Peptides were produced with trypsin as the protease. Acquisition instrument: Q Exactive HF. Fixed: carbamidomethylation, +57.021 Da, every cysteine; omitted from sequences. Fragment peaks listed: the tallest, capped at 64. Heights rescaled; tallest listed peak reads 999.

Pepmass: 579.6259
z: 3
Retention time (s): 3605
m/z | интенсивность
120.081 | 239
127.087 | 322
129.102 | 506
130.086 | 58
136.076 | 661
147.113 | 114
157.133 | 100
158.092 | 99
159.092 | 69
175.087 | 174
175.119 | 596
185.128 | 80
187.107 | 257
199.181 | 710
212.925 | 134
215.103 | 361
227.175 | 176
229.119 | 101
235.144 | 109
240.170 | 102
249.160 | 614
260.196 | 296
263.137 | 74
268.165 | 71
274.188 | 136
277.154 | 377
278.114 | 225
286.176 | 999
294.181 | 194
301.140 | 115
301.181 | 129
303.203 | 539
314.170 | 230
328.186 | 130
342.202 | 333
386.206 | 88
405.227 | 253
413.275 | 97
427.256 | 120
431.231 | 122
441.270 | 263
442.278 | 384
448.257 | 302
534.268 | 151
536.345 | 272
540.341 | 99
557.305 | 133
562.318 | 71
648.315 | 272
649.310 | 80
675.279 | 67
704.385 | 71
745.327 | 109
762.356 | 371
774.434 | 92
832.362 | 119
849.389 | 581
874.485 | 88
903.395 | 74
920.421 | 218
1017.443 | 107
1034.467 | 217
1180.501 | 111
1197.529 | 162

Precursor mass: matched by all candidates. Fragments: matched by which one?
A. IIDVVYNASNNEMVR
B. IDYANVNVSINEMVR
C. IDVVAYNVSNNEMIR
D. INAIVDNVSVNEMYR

A

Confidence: near certain
Interpreted peaks:
* 199.181 = a2
* 136.076 = immonium Y
* 175.119 = y1
* 849.389 = y7
* 762.356 = y6
* 215.103 = int. DV
* 342.202 = b3
* 648.315 = y5
* 441.270 = b4
* 187.107 = int. DV-CO
* 405.227 = y3
* 314.170 = int. DVV
* 278.114 = int. YN
* 920.421 = y8
* 1034.467 = y9
* 227.175 = b2
* 1197.529 = y10
* 534.268 = y4
* 274.188 = y2
* 328.186 = int. IDV
* 427.256 = int. IDVV
* 832.362 = y7-NH3
* 1180.501 = y10-NH3
* 235.144 = int. VY-CO
* 745.327 = y6-NH3
* 1017.443 = y9-NH3
* 229.119 = int. ID
* 540.341 = b5
* 158.092 = y1-NH3
* 413.275 = a4
* 903.395 = y8-NH3
* 263.137 = int. VY